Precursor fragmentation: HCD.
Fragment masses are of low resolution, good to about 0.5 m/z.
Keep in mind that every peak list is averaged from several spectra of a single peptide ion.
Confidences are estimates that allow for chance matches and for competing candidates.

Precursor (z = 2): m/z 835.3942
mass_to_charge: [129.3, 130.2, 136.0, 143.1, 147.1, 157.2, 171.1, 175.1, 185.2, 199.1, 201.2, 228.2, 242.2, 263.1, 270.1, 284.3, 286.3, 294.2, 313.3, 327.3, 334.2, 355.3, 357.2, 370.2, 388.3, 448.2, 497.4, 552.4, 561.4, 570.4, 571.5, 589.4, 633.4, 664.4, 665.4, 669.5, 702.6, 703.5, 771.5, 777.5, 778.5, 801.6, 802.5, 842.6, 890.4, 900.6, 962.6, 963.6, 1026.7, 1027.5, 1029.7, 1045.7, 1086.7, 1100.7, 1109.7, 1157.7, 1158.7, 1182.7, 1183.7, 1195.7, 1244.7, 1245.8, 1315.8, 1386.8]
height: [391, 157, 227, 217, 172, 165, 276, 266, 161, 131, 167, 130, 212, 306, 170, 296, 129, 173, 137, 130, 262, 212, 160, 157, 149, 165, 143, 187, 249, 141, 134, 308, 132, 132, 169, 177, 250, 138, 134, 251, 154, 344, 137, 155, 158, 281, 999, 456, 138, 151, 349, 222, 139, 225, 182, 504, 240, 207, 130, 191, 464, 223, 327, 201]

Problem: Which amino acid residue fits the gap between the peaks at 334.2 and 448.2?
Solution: The residue matching the gap of 114.0 is asparagine (N), residue mass 114.0.

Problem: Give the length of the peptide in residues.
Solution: Residues: 14.

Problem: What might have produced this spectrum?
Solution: M(ox)DANLM(ox)PSLLEEFK
Confidence in the match: 0.99

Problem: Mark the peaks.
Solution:
- y(1), 147.1
- y(2), 294.2
- y(4), 552.4
- y(5), 665.4
- y(8), 962.6
- y(9), 1109.7
- b(2), 263.1
- b(3), 334.2
- b(4), 448.2
- b(5), 561.4
- y(1)-H2O, 129.3
- y(8) M+1, 963.6